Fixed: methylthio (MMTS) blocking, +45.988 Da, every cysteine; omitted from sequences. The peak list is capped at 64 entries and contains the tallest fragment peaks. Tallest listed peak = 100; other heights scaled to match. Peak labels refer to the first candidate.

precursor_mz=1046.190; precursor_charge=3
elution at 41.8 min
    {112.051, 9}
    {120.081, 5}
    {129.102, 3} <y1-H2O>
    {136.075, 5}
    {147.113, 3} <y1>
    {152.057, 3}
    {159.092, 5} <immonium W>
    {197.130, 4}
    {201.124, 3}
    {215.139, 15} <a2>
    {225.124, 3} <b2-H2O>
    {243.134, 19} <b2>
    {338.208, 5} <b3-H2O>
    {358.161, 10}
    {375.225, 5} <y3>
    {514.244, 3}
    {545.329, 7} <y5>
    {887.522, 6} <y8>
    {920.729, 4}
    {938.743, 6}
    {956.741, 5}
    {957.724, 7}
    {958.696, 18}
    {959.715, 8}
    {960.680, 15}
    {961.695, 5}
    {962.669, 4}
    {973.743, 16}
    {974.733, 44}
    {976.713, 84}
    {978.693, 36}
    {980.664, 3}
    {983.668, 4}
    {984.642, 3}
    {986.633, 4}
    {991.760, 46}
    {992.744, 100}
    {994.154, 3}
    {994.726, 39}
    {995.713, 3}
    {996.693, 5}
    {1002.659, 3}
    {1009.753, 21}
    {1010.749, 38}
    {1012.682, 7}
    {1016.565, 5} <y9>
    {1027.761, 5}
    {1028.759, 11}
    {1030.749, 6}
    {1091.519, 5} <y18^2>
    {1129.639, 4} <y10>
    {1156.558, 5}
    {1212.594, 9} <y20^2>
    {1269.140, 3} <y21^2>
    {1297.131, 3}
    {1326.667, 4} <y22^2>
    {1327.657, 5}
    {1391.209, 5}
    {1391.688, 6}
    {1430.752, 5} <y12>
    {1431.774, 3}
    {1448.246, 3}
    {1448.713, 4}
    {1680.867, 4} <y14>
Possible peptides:
1. ELLEDILEDQEEHIDWLETQLGLIDK: 90%
Calculated monoisotopic mass: 3135.5500 Da
Matched intensity: 15%

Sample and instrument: Proteins were proteolysed with trypsin. Acquired on Orbitrap Exploris 480 with HCD.